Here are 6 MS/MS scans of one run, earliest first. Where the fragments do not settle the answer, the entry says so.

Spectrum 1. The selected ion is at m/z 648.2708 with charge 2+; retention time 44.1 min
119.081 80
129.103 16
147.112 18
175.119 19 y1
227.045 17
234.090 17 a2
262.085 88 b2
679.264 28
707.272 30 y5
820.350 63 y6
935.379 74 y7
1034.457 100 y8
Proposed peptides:
1. TC(cam)VDIN(deam)EC(cam)QR	0.55
2. TC(cam)VDINEC(cam)Q(deam)R	0.40

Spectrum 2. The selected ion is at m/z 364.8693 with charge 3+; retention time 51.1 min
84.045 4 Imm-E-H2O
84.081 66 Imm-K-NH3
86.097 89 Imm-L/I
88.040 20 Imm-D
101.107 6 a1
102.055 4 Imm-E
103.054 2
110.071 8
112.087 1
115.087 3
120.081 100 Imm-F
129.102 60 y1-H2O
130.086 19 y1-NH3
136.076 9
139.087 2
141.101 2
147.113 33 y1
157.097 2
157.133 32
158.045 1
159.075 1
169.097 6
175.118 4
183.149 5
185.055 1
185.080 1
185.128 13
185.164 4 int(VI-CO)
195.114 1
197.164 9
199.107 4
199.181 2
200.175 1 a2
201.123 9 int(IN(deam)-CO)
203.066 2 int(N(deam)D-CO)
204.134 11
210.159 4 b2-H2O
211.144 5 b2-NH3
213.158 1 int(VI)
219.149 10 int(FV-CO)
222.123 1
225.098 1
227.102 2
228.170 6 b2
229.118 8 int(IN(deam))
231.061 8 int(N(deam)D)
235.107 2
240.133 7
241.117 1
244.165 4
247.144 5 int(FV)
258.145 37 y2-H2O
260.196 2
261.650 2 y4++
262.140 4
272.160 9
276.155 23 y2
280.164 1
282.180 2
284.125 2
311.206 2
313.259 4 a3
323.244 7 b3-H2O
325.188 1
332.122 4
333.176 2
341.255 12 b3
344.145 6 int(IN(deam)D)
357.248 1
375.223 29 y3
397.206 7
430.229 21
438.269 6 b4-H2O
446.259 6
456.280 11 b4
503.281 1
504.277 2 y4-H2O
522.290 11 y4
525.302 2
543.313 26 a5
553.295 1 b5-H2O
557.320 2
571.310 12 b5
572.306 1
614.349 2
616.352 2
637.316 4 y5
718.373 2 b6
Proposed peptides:
1. KVIN(deam)DFVEK	0.99
Calculated monoisotopic mass: 1091.5863 Da; Cleavages seen: 7 of 8

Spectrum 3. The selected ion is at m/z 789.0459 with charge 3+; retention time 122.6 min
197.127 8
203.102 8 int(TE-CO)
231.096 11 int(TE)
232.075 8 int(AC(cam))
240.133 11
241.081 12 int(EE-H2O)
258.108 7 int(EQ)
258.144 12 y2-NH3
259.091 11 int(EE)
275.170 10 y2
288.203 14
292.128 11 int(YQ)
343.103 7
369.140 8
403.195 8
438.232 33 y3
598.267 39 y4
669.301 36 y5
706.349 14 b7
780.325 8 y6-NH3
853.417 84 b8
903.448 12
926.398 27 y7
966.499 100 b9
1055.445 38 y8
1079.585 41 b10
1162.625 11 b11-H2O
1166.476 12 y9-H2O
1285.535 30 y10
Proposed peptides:
1. TGAHPIEFILTEEEQAC(cam)YQK isolated at M+1	0.99
Calculated monoisotopic mass: 2363.1104 Da; Cleavages seen: 10 of 19

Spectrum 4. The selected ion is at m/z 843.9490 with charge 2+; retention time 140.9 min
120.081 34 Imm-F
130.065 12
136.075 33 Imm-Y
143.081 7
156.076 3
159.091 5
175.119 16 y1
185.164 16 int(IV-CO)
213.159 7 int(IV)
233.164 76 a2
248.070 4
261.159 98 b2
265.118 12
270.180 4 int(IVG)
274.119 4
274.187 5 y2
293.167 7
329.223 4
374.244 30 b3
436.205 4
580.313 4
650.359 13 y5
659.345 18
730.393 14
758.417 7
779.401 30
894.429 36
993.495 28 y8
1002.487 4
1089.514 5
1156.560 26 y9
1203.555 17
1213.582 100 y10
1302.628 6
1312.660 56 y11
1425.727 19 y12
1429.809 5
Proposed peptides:
1. FIIVGYIDDTQFVR isolated at M+1	0.99
Calculated monoisotopic mass: 1684.8825 Da; Cleavages seen: 8 of 13

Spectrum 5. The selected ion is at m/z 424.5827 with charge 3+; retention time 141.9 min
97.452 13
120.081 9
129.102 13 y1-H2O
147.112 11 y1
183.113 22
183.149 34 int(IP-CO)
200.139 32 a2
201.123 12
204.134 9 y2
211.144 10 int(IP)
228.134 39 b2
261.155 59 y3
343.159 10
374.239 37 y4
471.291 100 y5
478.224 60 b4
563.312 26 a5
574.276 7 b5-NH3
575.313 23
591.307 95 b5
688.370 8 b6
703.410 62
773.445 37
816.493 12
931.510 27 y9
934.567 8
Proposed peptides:
1. INIDIPLPLGGK with a sodium ion in place of a proton (+21.982 Da) (unlocalised)	0.90

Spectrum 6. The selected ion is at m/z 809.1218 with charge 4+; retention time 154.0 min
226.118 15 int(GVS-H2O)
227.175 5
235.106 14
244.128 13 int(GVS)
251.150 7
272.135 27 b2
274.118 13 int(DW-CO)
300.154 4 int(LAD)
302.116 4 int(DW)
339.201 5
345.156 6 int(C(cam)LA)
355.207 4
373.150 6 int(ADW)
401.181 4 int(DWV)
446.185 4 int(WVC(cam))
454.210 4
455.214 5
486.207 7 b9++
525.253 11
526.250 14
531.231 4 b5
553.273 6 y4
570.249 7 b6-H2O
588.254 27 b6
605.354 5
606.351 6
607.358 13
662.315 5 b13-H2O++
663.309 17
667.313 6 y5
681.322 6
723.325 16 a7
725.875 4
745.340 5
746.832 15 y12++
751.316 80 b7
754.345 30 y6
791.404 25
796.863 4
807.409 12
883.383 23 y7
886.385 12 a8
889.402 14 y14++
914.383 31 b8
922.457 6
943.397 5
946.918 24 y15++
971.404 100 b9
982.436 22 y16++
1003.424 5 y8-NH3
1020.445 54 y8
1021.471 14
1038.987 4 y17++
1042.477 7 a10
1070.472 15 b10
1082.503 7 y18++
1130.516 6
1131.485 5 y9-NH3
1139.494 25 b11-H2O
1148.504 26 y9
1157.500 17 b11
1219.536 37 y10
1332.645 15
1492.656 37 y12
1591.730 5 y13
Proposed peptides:
1. RN(deam)GMAGYYGVSLADWVC(cam)LAQHESNYNTR	0.98
Calculated monoisotopic mass: 3232.4455 Da; Cleavages seen: 20 of 27

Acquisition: Proteins were proteolysed with trypsin. The instrument in this experiment was Q Exactive Plus.